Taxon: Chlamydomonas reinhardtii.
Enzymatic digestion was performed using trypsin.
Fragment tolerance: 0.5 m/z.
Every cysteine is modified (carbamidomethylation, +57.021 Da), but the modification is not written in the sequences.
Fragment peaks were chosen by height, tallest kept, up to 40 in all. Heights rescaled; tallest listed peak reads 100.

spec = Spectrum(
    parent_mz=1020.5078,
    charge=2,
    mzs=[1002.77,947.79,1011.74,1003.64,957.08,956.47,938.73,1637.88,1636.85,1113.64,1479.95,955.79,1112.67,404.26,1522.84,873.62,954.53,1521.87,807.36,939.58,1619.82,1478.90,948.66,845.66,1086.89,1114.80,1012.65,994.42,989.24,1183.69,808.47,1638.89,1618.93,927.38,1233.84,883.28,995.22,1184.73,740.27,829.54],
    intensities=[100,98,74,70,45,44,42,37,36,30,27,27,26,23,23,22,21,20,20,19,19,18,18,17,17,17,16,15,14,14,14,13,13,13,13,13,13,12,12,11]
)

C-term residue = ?
That is lysine (K).

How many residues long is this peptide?
The peptide is 18 residues long.

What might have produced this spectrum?
ERYAGTEFGPSNLVDKEK, 99%

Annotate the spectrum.
  404.26 y3+ +KEK
  845.66 y7+
  1086.89 y10+ +GPS
  1233.84 y11+ +F
  956.47 y17++
  807.36 b7+
  954.53 b8+ +F
  1521.87 b14+
  1636.85 b15+ +D
  883.28 b16++ +K
  947.79 b17++ +E
  994.42 b9-NH3+
  1618.93 b15-H2O+
  1619.82 b15-NH3+
  1011.74 precursor-H2O++
  1522.84 b14+ 13C
  1637.88 b15+ 13C

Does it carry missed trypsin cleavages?
2, namely after R2 and K16.

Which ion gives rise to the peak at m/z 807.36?
That's b7+ at m/z 807.36, in other words the first 7 residues (ERYAGTE), charge 1+.